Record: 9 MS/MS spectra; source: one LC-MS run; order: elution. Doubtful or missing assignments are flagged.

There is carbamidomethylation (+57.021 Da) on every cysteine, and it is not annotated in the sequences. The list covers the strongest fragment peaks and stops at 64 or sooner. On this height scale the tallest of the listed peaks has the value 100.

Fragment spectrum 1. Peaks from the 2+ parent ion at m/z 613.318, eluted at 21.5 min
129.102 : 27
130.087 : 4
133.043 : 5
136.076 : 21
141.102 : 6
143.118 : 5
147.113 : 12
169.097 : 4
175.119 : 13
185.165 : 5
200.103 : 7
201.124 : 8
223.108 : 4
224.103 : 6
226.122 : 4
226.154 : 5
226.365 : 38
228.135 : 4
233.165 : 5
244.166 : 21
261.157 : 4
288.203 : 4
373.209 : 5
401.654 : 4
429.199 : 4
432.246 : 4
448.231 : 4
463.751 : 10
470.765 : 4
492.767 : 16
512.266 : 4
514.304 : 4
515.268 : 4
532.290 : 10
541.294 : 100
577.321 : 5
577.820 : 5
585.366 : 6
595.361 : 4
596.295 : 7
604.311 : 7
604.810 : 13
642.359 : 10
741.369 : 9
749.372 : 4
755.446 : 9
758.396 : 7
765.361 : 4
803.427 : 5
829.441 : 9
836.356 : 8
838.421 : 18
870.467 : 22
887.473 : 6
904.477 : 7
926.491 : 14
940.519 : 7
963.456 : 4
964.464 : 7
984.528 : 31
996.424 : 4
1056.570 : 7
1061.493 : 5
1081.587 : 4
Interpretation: GSPPGSGQWKPK 85%; something else 15%
PTMs: none
Explained intensity: 42%
Termini: one end was not made by the enzyme
Order taken from the database: G1-S2, G5-K10
Assigned peaks:
129.102 : 27 "y1-H2O"
130.087 : 4 "y1-NH3"
133.043 : 5 "unknown"
136.076 : 21 "unknown"
141.102 : 6 "unknown"
143.118 : 5 "unknown"
147.113 : 12 "y1"
169.097 : 4 "unknown"
175.119 : 13 "unknown"
185.165 : 5 "unknown"
200.103 : 7 "unknown"
201.124 : 8 "unknown"
223.108 : 4 "unknown"
224.103 : 6 "b3-H2O"
226.122 : 4 "unknown"
226.154 : 5 "y2-H2O"
226.365 : 38 "unknown"
228.135 : 4 "unknown"
233.165 : 5 "unknown"
244.166 : 21 "y2"
261.157 : 4 "unknown"
288.203 : 4 "unknown"
373.209 : 5 "unknown"
401.654 : 4 "unknown"
429.199 : 4 "unknown"
432.246 : 4 "unknown"
448.231 : 4 "unknown"
463.751 : 10 "unknown"
470.765 : 4 "unknown"
492.767 : 16 "y9++"
512.266 : 4 "unknown"
514.304 : 4 "unknown"
515.268 : 4 "unknown"
532.290 : 10 "y10-H2O++"
541.294 : 100 "y10++"
577.321 : 5 "unknown"
577.820 : 5 "unknown"
585.366 : 6 "unknown"
595.361 : 4 "unknown"
596.295 : 7 "unknown"
604.311 : 7 "precursor-H2O++"
604.810 : 13 "precursor-NH3++"
642.359 : 10 "unknown"
741.369 : 9 "unknown"
749.372 : 4 "unknown"
755.446 : 9 "unknown"
758.396 : 7 "unknown"
765.361 : 4 "unknown"
803.427 : 5 "unknown"
829.441 : 9 "unknown"
836.356 : 8 "unknown"
838.421 : 18 "unknown"
870.467 : 22 "unknown"
887.473 : 6 "y8"
904.477 : 7 "unknown"
926.491 : 14 "unknown"
940.519 : 7 "unknown"
963.456 : 4 "unknown"
964.464 : 7 "b10-H2O"
984.528 : 31 "y9"
996.424 : 4 "unknown"
1056.570 : 7 "unknown"
1061.493 : 5 "unknown"
1081.587 : 4 "y10"

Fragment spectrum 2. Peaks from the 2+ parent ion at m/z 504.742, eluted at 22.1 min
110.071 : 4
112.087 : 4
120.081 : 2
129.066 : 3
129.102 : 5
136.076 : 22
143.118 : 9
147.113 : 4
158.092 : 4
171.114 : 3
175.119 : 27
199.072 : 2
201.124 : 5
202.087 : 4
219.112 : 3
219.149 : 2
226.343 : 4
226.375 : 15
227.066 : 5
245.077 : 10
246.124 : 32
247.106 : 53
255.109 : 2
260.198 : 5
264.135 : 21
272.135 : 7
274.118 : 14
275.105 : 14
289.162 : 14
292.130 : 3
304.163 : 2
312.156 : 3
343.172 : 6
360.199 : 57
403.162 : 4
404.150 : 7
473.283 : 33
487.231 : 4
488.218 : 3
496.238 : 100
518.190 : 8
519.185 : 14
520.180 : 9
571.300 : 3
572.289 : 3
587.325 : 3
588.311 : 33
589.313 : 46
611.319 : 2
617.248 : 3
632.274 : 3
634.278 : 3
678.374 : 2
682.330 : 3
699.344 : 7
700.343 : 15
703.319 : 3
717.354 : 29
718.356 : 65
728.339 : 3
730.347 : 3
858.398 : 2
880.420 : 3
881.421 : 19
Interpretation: QYEDIANR 99%
PTMs: none
Explained intensity: 39%
Termini: one end was not made by the enzyme
Order taken from the database: none
Assigned peaks:
110.071 : 4 "unknown"
112.087 : 4 "immonium R-NH3"
120.081 : 2 "unknown"
129.066 : 3 "unknown"
129.102 : 5 "unknown"
136.076 : 22 "immonium Y"
143.118 : 9 "unknown"
147.113 : 4 "unknown"
158.092 : 4 "y1-NH3"
171.114 : 3 "unknown"
175.119 : 27 "y1"
199.072 : 2 "unknown"
201.124 : 5 "unknown"
202.087 : 4 "unknown"
219.112 : 3 "unknown"
219.149 : 2 "unknown"
226.343 : 4 "unknown"
226.375 : 15 "unknown"
227.066 : 5 "unknown"
245.077 : 10 "unknown"
246.124 : 32 "unknown"
247.106 : 53 "unknown"
255.109 : 2 "unknown"
260.198 : 5 "unknown"
264.135 : 21 "a2"
272.135 : 7 "y2-NH3"
274.118 : 14 "b2-H2O"
275.105 : 14 "b2-NH3"
289.162 : 14 "y2"
292.130 : 3 "b2"
304.163 : 2 "unknown"
312.156 : 3 "unknown"
343.172 : 6 "y3-NH3"
360.199 : 57 "y3"
403.162 : 4 "b3-H2O"
404.150 : 7 "b3-NH3"
473.283 : 33 "y4"
487.231 : 4 "unknown"
488.218 : 3 "unknown"
496.238 : 100 "unknown"
518.190 : 8 "b4-H2O"
519.185 : 14 "unknown"
520.180 : 9 "unknown"
571.300 : 3 "unknown"
572.289 : 3 "unknown"
587.325 : 3 "unknown"
588.311 : 33 "y5"
589.313 : 46 "unknown"
611.319 : 2 "unknown"
617.248 : 3 "unknown"
632.274 : 3 "unknown"
634.278 : 3 "unknown"
678.374 : 2 "unknown"
682.330 : 3 "unknown"
699.344 : 7 "y6-H2O"
700.343 : 15 "unknown"
703.319 : 3 "unknown"
717.354 : 29 "y6"
718.356 : 65 "unknown"
728.339 : 3 "unknown"
730.347 : 3 "unknown"
858.398 : 2 "unknown"
880.420 : 3 "y7"
881.421 : 19 "unknown"

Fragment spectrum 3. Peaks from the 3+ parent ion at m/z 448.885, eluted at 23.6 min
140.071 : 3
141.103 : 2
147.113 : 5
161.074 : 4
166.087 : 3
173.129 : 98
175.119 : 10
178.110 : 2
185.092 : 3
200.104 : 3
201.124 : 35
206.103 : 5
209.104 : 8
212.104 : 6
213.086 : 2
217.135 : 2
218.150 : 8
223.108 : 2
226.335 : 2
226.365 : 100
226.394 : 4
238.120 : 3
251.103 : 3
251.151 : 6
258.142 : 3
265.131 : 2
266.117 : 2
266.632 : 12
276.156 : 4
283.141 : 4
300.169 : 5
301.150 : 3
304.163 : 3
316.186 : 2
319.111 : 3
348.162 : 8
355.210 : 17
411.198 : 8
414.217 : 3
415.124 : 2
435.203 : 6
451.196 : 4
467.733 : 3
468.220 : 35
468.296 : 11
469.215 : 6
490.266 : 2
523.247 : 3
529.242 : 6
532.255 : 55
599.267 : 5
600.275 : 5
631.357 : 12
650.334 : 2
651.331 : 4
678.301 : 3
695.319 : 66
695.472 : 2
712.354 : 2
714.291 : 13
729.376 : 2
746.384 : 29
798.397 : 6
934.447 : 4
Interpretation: QT[Dehydrated]AQGMDYLHAK 80%; something else 20%
Assigned peaks:
140.071 : 3 "unknown"
141.103 : 2 "unknown"
147.113 : 5 "y1"
161.074 : 4 "unknown"
166.087 : 3 "unknown"
173.129 : 98 "unknown"
175.119 : 10 "unknown"
178.110 : 2 "y3++"
185.092 : 3 "unknown"
200.104 : 3 "unknown"
201.124 : 35 "y2-NH3"
206.103 : 5 "unknown"
209.104 : 8 "unknown"
212.104 : 6 "b2"
213.086 : 2 "unknown"
217.135 : 2 "unknown"
218.150 : 8 "y2"
223.108 : 2 "unknown"
226.335 : 2 "unknown"
226.365 : 100 "unknown"
226.394 : 4 "unknown"
238.120 : 3 "unknown"
251.103 : 3 "unknown"
251.151 : 6 "unknown"
258.142 : 3 "unknown"
265.131 : 2 "b3-H2O"
266.117 : 2 "b3-NH3"
266.632 : 12 "unknown"
276.156 : 4 "unknown"
283.141 : 4 "b3"
300.169 : 5 "unknown"
301.150 : 3 "unknown"
304.163 : 3 "unknown"
316.186 : 2 "y5++"
319.111 : 3 "unknown"
348.162 : 8 "unknown"
355.210 : 17 "y3"
411.198 : 8 "b4"
414.217 : 3 "internal YLH"
415.124 : 2 "unknown"
435.203 : 6 "unknown"
451.196 : 4 "b5-NH3"
467.733 : 3 "y8++"
468.220 : 35 "b5"
468.296 : 11 "y4"
469.215 : 6 "unknown"
490.266 : 2 "unknown"
523.247 : 3 "y9-NH3++"
529.242 : 6 "internal DYLH"
532.255 : 55 "unknown"
599.267 : 5 "b6"
600.275 : 5 "y11-NH3++"
631.357 : 12 "y5"
650.334 : 2 "unknown"
651.331 : 4 "unknown"
678.301 : 3 "unknown"
695.319 : 66 "unknown"
695.472 : 2 "unknown"
712.354 : 2 "unknown"
714.291 : 13 "b7"
729.376 : 2 "unknown"
746.384 : 29 "y6"
798.397 : 6 "unknown"
934.447 : 4 "y8"

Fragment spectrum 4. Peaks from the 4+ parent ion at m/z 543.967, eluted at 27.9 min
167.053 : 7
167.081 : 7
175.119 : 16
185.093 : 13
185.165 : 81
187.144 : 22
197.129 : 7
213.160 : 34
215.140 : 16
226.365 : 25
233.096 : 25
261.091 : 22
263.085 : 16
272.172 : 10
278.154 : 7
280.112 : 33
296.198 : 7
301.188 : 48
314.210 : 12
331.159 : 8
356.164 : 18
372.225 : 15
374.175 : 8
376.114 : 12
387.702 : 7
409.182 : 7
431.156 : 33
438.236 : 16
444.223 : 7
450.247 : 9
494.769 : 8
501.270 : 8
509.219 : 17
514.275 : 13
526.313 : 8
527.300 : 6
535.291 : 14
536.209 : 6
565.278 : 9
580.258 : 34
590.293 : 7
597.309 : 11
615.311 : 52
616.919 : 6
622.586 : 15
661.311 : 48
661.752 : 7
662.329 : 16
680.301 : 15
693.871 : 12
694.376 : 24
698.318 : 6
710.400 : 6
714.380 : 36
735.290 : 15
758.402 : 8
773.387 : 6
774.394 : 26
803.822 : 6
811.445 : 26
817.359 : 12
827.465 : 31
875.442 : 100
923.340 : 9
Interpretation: CFGTTHFCNACHDDFQR 90%
PTMs: only the fixed ones
Explained intensity: 13%
Termini: one end was not made by the enzyme
Order taken from the database: C1-F2, G3-T5, C8-C11, F15-Q16
Assigned peaks:
167.053 : 7 "unknown"
167.081 : 7 "unknown"
175.119 : 16 "y1"
185.093 : 13 "unknown"
185.165 : 81 "unknown"
187.144 : 22 "unknown"
197.129 : 7 "unknown"
213.160 : 34 "unknown"
215.140 : 16 "unknown"
226.365 : 25 "unknown"
233.096 : 25 "unknown"
261.091 : 22 "unknown"
263.085 : 16 "unknown"
272.172 : 10 "unknown"
278.154 : 7 "unknown"
280.112 : 33 "a2"
296.198 : 7 "unknown"
301.188 : 48 "unknown"
314.210 : 12 "unknown"
331.159 : 8 "unknown"
356.164 : 18 "unknown"
372.225 : 15 "unknown"
374.175 : 8 "unknown"
376.114 : 12 "unknown"
387.702 : 7 "unknown"
409.182 : 7 "y6++"
431.156 : 33 "unknown"
438.236 : 16 "unknown"
444.223 : 7 "unknown"
450.247 : 9 "y3"
494.769 : 8 "unknown"
501.270 : 8 "unknown"
509.219 : 17 "unknown"
514.275 : 13 "unknown"
526.313 : 8 "unknown"
527.300 : 6 "unknown"
535.291 : 14 "unknown"
536.209 : 6 "y12+++"
565.278 : 9 "y4"
580.258 : 34 "unknown"
590.293 : 7 "unknown"
597.309 : 11 "unknown"
615.311 : 52 "unknown"
616.919 : 6 "unknown"
622.586 : 15 "y15+++"
661.311 : 48 "unknown"
661.752 : 7 "y10++"
662.329 : 16 "unknown"
680.301 : 15 "y5"
693.871 : 12 "unknown"
694.376 : 24 "unknown"
698.318 : 6 "unknown"
710.400 : 6 "unknown"
714.380 : 36 "unknown"
735.290 : 15 "y11++"
758.402 : 8 "unknown"
773.387 : 6 "unknown"
774.394 : 26 "unknown"
803.822 : 6 "y12++"
811.445 : 26 "unknown"
817.359 : 12 "y6"
827.465 : 31 "unknown"
875.442 : 100 "unknown"
923.340 : 9 "unknown"

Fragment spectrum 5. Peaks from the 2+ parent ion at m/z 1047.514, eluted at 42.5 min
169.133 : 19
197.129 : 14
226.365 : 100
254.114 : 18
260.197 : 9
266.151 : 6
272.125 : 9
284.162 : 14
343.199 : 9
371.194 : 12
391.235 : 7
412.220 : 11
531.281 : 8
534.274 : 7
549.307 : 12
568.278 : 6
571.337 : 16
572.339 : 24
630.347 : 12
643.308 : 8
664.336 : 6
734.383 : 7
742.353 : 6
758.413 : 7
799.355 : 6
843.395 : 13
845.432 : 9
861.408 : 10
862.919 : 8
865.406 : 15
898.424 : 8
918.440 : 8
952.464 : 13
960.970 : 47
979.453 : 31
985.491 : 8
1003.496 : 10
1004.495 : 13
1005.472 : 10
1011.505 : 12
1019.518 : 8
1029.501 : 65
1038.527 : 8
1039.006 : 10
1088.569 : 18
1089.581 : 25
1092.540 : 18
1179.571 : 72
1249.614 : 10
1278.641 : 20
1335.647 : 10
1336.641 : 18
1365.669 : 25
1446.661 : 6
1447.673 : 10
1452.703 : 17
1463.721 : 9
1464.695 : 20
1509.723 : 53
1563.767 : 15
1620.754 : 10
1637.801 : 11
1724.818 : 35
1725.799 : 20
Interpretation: none found

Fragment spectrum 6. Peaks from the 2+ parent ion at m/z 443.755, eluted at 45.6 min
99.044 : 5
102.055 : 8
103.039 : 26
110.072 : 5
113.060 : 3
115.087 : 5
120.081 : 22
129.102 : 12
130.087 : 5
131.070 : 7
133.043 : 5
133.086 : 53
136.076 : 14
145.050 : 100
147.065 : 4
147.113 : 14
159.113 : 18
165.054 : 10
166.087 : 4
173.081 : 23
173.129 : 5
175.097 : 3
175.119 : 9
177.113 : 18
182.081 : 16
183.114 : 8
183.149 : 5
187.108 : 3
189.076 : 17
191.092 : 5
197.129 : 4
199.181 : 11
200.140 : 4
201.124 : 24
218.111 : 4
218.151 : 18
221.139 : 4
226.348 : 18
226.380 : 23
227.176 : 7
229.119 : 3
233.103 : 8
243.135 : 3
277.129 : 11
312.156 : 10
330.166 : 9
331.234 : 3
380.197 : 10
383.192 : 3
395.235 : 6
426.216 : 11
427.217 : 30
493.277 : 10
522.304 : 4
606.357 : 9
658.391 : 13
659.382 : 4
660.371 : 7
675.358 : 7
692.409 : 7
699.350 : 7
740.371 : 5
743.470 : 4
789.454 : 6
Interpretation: LLHELVY 50%; something else 50%
Assigned peaks:
99.044 : 5 "unknown"
102.055 : 8 "immonium E"
103.039 : 26 "unknown"
110.072 : 5 "immonium H"
113.060 : 3 "unknown"
115.087 : 5 "unknown"
120.081 : 22 "unknown"
129.102 : 12 "unknown"
130.087 : 5 "unknown"
131.070 : 7 "unknown"
133.043 : 5 "unknown"
133.086 : 53 "unknown"
136.076 : 14 "immonium Y"
145.050 : 100 "unknown"
147.065 : 4 "unknown"
147.113 : 14 "unknown"
159.113 : 18 "unknown"
165.054 : 10 "unknown"
166.087 : 4 "unknown"
173.081 : 23 "unknown"
173.129 : 5 "unknown"
175.097 : 3 "unknown"
175.119 : 9 "unknown"
177.113 : 18 "unknown"
182.081 : 16 "y1"
183.114 : 8 "unknown"
183.149 : 5 "unknown"
187.108 : 3 "unknown"
189.076 : 17 "unknown"
191.092 : 5 "unknown"
197.129 : 4 "unknown"
199.181 : 11 "a2"
200.140 : 4 "unknown"
201.124 : 24 "unknown"
218.111 : 4 "unknown"
218.151 : 18 "unknown"
221.139 : 4 "unknown"
226.348 : 18 "unknown"
226.380 : 23 "unknown"
227.176 : 7 "b2"
229.119 : 3 "unknown"
233.103 : 8 "unknown"
243.135 : 3 "unknown"
277.129 : 11 "unknown"
312.156 : 10 "unknown"
330.166 : 9 "unknown"
331.234 : 3 "unknown"
380.197 : 10 "unknown"
383.192 : 3 "unknown"
395.235 : 6 "unknown"
426.216 : 11 "unknown"
427.217 : 30 "unknown"
493.277 : 10 "b4"
522.304 : 4 "unknown"
606.357 : 9 "b5"
658.391 : 13 "unknown"
659.382 : 4 "unknown"
660.371 : 7 "unknown"
675.358 : 7 "unknown"
692.409 : 7 "unknown"
699.350 : 7 "unknown"
740.371 : 5 "unknown"
743.470 : 4 "unknown"
789.454 : 6 "unknown"

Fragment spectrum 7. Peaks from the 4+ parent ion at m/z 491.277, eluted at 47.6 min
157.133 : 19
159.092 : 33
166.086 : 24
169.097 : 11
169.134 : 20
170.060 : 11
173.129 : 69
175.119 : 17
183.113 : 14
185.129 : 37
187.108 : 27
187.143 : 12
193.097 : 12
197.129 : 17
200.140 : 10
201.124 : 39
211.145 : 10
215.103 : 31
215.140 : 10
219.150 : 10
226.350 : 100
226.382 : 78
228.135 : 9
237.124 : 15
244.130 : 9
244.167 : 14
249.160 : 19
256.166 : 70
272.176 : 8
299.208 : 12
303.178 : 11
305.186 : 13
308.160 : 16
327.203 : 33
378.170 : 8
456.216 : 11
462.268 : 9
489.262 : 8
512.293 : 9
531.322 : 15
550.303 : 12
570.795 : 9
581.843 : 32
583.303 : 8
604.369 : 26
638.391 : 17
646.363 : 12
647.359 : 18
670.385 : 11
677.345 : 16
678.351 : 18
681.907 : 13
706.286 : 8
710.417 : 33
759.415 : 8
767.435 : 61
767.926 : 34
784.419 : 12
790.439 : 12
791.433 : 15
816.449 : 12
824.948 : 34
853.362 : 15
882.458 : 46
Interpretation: LSLNN[Deamidated]GSITHLVIRPNGR 75%; LSLN[Deamidated]NGSITHLVIRPNGR 25%
The site of the modification is ambiguous.
Assigned peaks (best match):
157.133 : 19 "unknown"
159.092 : 33 "unknown"
166.086 : 24 "unknown"
169.097 : 11 "unknown"
169.134 : 20 "unknown"
170.060 : 11 "unknown"
173.129 : 69 "a2"
175.119 : 17 "y1"
183.113 : 14 "b2-H2O"
185.129 : 37 "unknown"
187.108 : 27 "unknown"
187.143 : 12 "unknown"
193.097 : 12 "unknown"
197.129 : 17 "unknown"
200.140 : 10 "unknown"
201.124 : 39 "b2"
211.145 : 10 "unknown"
215.103 : 31 "unknown"
215.140 : 10 "unknown"
219.150 : 10 "unknown"
226.350 : 100 "unknown"
226.382 : 78 "unknown"
228.135 : 9 "unknown"
237.124 : 15 "unknown"
244.130 : 9 "unknown"
244.167 : 14 "unknown"
249.160 : 19 "unknown"
256.166 : 70 "unknown"
272.176 : 8 "unknown"
299.208 : 12 "unknown"
303.178 : 11 "unknown"
305.186 : 13 "unknown"
308.160 : 16 "unknown"
327.203 : 33 "unknown"
378.170 : 8 "unknown"
456.216 : 11 "unknown"
462.268 : 9 "unknown"
489.262 : 8 "unknown"
512.293 : 9 "y14+++"
531.322 : 15 "y9++"
550.303 : 12 "y15+++"
570.795 : 9 "unknown"
581.843 : 32 "y10++"
583.303 : 8 "unknown"
604.369 : 26 "unknown"
638.391 : 17 "y11++"
646.363 : 12 "unknown"
647.359 : 18 "unknown"
670.385 : 11 "unknown"
677.345 : 16 "unknown"
678.351 : 18 "unknown"
681.907 : 13 "y12++"
706.286 : 8 "unknown"
710.417 : 33 "y13++"
759.415 : 8 "y14-NH3++"
767.435 : 61 "unknown"
767.926 : 34 "y14++"
784.419 : 12 "unknown"
790.439 : 12 "unknown"
791.433 : 15 "unknown"
816.449 : 12 "y15-NH3++"
824.948 : 34 "y15++"
853.362 : 15 "unknown"
882.458 : 46 "unknown"

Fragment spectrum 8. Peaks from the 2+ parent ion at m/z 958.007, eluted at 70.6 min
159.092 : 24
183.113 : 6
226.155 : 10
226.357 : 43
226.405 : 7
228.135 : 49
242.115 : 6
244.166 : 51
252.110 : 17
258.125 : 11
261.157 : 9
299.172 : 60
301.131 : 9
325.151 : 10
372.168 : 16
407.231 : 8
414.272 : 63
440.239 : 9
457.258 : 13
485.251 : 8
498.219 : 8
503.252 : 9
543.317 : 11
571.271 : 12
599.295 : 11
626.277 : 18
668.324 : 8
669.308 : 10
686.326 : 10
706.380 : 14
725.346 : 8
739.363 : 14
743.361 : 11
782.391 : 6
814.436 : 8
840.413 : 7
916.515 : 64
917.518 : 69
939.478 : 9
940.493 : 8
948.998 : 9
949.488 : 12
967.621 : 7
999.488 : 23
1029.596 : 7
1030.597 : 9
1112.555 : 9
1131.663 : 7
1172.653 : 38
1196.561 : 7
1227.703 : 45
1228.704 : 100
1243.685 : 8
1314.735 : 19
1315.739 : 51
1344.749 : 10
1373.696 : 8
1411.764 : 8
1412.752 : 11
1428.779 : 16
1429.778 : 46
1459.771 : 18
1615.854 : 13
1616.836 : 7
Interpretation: PGSTIDTAPLSSVDSLINK 85%; something else 15%
PTMs: none
Explained intensity: 13%
Termini: one end was not made by the enzyme
Order taken from the database: P1-S3, T4-I5, L10-I17, N18-K19
Assigned peaks:
159.092 : 24 "unknown"
183.113 : 6 "unknown"
226.155 : 10 "unknown"
226.357 : 43 "unknown"
226.405 : 7 "unknown"
228.135 : 49 "unknown"
242.115 : 6 "b3"
244.166 : 51 "unknown"
252.110 : 17 "unknown"
258.125 : 11 "unknown"
261.157 : 9 "y2"
299.172 : 60 "unknown"
301.131 : 9 "unknown"
325.151 : 10 "b4-H2O"
372.168 : 16 "unknown"
407.231 : 8 "unknown"
414.272 : 63 "unknown"
440.239 : 9 "unknown"
457.258 : 13 "unknown"
485.251 : 8 "unknown"
498.219 : 8 "unknown"
503.252 : 9 "unknown"
543.317 : 11 "unknown"
571.271 : 12 "b6"
599.295 : 11 "unknown"
626.277 : 18 "unknown"
668.324 : 8 "unknown"
669.308 : 10 "unknown"
686.326 : 10 "unknown"
706.380 : 14 "unknown"
725.346 : 8 "b8-H2O"
739.363 : 14 "unknown"
743.361 : 11 "b8"
782.391 : 6 "unknown"
814.436 : 8 "unknown"
840.413 : 7 "b9"
916.515 : 64 "unknown"
917.518 : 69 "unknown"
939.478 : 9 "unknown"
940.493 : 8 "unknown"
948.998 : 9 "precursor-H2O++"
949.488 : 12 "precursor-NH3++"
967.621 : 7 "unknown"
999.488 : 23 "unknown"
1029.596 : 7 "unknown"
1030.597 : 9 "unknown"
1112.555 : 9 "unknown"
1131.663 : 7 "unknown"
1172.653 : 38 "y11"
1196.561 : 7 "unknown"
1227.703 : 45 "unknown"
1228.704 : 100 "unknown"
1243.685 : 8 "y12"
1314.735 : 19 "unknown"
1315.739 : 51 "unknown"
1344.749 : 10 "y13"
1373.696 : 8 "unknown"
1411.764 : 8 "unknown"
1412.752 : 11 "unknown"
1428.779 : 16 "unknown"
1429.778 : 46 "unknown"
1459.771 : 18 "y14"
1615.854 : 13 "unknown"
1616.836 : 7 "unknown"

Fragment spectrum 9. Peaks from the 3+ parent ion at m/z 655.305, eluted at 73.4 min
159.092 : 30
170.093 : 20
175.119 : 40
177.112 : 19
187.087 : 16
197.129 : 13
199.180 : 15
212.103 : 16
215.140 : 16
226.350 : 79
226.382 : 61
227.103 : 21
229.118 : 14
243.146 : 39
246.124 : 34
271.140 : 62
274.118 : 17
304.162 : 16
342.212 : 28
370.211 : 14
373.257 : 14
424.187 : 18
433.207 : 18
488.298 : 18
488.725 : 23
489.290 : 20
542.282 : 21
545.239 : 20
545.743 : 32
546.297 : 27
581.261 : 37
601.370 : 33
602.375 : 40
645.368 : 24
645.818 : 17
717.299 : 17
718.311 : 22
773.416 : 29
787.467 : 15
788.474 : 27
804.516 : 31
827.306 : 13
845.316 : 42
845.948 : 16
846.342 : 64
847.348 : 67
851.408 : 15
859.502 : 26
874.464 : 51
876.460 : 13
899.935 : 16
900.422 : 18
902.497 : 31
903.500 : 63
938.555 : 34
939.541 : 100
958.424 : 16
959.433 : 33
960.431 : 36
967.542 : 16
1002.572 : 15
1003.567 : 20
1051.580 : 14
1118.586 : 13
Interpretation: GLGDEDGSNPFTQVLEER isolated at M+1 85%; something else 15%
PTMs: none
Explained intensity: 15%
Order taken from the database: G1-N9, P10-F11
Assigned peaks:
159.092 : 30 "unknown"
170.093 : 20 "unknown"
175.119 : 40 "y1"
177.112 : 19 "unknown"
187.087 : 16 "unknown"
197.129 : 13 "unknown"
199.180 : 15 "unknown"
212.103 : 16 "unknown"
215.140 : 16 "unknown"
226.350 : 79 "unknown"
226.382 : 61 "unknown"
227.103 : 21 "unknown"
229.118 : 14 "unknown"
243.146 : 39 "unknown"
246.124 : 34 "unknown"
271.140 : 62 "unknown"
274.118 : 17 "unknown"
304.162 : 16 "y2"
342.212 : 28 "unknown"
370.211 : 14 "unknown"
373.257 : 14 "unknown"
424.187 : 18 "unknown"
433.207 : 18 "y3"
488.298 : 18 "unknown"
488.725 : 23 "unknown"
489.290 : 20 "unknown"
542.282 : 21 "unknown"
545.239 : 20 "unknown"
545.743 : 32 "unknown"
546.297 : 27 "y4"
581.261 : 37 "unknown"
601.370 : 33 "unknown"
602.375 : 40 "unknown"
645.368 : 24 "y5"
645.818 : 17 "unknown"
717.299 : 17 "unknown"
718.311 : 22 "unknown"
773.416 : 29 "y6"
787.467 : 15 "unknown"
788.474 : 27 "unknown"
804.516 : 31 "unknown"
827.306 : 13 "b9-H2O"
845.316 : 42 "b9"
845.948 : 16 "unknown"
846.342 : 64 "unknown"
847.348 : 67 "unknown"
851.408 : 15 "unknown"
859.502 : 26 "unknown"
874.464 : 51 "y7"
876.460 : 13 "unknown"
899.935 : 16 "unknown"
900.422 : 18 "unknown"
902.497 : 31 "unknown"
903.500 : 63 "unknown"
938.555 : 34 "unknown"
939.541 : 100 "unknown"
958.424 : 16 "unknown"
959.433 : 33 "unknown"
960.431 : 36 "unknown"
967.542 : 16 "unknown"
1002.572 : 15 "unknown"
1003.567 : 20 "unknown"
1051.580 : 14 "unknown"
1118.586 : 13 "y9"

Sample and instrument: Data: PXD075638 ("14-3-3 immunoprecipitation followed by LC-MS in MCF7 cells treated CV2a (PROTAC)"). Source organism: Homo sapiens. Digestion of the proteins employed trypsin. The instrument in this experiment was Orbitrap Exploris 480; ions were fragmented by HCD.